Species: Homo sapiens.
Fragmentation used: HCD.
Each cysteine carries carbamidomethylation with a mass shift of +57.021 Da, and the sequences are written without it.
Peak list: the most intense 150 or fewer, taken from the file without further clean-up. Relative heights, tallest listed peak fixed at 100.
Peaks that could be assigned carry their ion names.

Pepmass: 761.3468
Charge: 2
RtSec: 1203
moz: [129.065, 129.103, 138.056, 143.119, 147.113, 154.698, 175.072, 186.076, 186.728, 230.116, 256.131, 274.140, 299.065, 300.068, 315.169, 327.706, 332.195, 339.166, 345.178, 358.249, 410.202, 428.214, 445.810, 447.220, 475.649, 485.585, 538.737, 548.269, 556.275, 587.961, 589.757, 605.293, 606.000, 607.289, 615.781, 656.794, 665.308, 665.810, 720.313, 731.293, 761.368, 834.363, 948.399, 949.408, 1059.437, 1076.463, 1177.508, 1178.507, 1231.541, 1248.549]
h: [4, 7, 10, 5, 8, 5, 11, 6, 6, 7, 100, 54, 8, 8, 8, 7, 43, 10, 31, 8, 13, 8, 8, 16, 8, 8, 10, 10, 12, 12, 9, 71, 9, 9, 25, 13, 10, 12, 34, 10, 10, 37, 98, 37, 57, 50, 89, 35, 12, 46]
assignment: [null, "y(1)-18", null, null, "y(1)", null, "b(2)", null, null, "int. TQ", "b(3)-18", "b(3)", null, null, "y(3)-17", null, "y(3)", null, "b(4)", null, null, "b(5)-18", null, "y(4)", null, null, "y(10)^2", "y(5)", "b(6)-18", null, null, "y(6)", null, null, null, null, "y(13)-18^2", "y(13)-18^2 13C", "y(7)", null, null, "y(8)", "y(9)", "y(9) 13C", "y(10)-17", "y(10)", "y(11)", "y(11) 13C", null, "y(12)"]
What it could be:
1. SSVATQNNDGTDGQK [0.99]
Modifications: none | Molecular formula: C58H96N20O28 | Precursor error: +5.7 ppm | Matched intensity: 80% | Backbone bonds with an ion: 12 of 14 | Measured neutral mass: 1520.679 Da